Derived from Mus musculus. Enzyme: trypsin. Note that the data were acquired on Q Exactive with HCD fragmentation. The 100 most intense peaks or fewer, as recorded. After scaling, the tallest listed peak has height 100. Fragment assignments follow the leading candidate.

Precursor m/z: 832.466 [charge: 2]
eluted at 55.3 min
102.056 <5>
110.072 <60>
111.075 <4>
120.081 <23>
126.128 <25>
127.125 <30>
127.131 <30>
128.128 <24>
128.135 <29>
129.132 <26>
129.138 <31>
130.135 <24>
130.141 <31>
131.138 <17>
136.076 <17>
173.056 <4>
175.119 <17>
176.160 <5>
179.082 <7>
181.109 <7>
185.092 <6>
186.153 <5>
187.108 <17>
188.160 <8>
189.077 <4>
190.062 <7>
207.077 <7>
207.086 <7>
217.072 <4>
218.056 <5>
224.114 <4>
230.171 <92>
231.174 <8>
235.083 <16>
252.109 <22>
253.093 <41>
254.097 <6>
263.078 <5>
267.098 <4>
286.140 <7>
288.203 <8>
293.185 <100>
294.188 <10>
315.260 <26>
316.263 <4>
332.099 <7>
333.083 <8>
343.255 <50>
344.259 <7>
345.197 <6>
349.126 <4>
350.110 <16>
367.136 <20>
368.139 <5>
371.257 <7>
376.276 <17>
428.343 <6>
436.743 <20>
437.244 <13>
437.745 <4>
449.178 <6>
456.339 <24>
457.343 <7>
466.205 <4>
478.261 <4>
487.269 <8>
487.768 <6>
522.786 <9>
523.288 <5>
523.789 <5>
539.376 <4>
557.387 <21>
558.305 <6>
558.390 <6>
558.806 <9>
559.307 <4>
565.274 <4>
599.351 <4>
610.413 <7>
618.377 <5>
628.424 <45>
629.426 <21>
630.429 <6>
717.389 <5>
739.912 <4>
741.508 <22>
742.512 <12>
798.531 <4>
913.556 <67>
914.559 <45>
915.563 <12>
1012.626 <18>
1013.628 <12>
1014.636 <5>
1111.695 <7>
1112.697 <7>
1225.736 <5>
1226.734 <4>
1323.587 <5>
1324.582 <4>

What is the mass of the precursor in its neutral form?
Evaluating 2 × (m/z − 1.00728) gives 1662.917 Da.

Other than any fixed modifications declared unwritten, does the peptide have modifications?
Yes. The peptide carries the following: a TMT 6/10/11-plex tag on the N-terminus.

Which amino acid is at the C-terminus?
Alanine, written A.

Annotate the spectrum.
y_2 187.11, b_1 343.26, b_2 456.34, b_3 557.39, b_4 628.42, b_5 741.51, b_6 798.53, b_7 913.56, b_8 1012.63, b_9 1111.70, b_10 1225.74, b_3-H2O 539.38, b_4-H2O 610.41, a_1 315.26, a_2 428.34, internal IGD 286.14, internal NHD 367.14, internal VNHD 466.21, immonium H 110.07, intact tag 230.17, tag reporter 126.13, tag reporter 127.13, tag reporter 127.13, tag reporter 128.13, tag reporter 128.14, tag reporter 129.13, tag reporter 129.14, tag reporter 130.14, tag reporter 130.14, tag reporter 131.14, immonium H iso1 111.08, intact tag iso1 231.17, a_1 iso1 316.26, b_1 iso1 344.26, internal NHD iso1 368.14, b_2 iso1 457.34, b_3 iso1 558.39, b_4 iso1 629.43, b_4 iso2 630.43, b_5 iso1 742.51, b_7 iso1 914.56, b_7 iso2 915.56, b_8 iso1 1013.63, b_8 iso2 1014.64, b_9 iso1 1112.70, b_10 iso1 1226.73

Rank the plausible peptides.
1) (tmt)-LITAIGDVVNHDPA 99%

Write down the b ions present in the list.
b1, b2, b3, b4, b5, b6, b7, b8, b9 and b10.

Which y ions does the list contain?
y2.

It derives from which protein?
Glycogen phosphorylase, muscle form (Pygm, Q9WUB3), residues 623 to 636.

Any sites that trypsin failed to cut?
Missed sites: 0.